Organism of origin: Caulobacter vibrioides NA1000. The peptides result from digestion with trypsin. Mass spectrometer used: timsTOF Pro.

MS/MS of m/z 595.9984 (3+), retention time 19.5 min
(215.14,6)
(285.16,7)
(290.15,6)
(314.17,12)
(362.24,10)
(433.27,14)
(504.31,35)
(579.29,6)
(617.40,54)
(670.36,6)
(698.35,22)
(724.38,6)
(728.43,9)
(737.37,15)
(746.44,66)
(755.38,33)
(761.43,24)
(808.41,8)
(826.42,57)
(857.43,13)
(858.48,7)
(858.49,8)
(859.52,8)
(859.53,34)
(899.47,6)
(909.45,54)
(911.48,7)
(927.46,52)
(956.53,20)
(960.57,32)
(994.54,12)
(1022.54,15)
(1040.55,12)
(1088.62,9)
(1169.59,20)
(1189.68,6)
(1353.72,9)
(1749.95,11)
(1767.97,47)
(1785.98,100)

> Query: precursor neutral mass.
Using (m/z − 1.00728) × 3, the mass is 1784.973 Da.

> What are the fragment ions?
362.24: y3 | 433.27: y4 | 504.31: y5 | 617.40: y6 | 746.44: y7 | 859.52: y8 | 960.57: y9 | 1088.62: y11 | 1189.68: y12 | 698.35: b7 | 755.38: b8 | 826.42: b9 | 927.46: b10 | 1040.55: b11 | 1169.59: b12 | 1353.72: b14 | 728.43: y7-H2O | 579.29: b6-H2O | 290.15: b6-H2O 2+ | 737.37: b8-H2O | 808.41: b9-H2O | 909.45: b10-H2O | 1022.54: b11-H2O | 670.36: a7 | 899.47: a10 | 1785.98: precursor | 215.14: int. TI | 314.17: int. EIA

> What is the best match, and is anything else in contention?
#1 TGRNPATGATIEIAASKK: very high, 99%

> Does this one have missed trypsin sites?
2 found, after R3 and K17.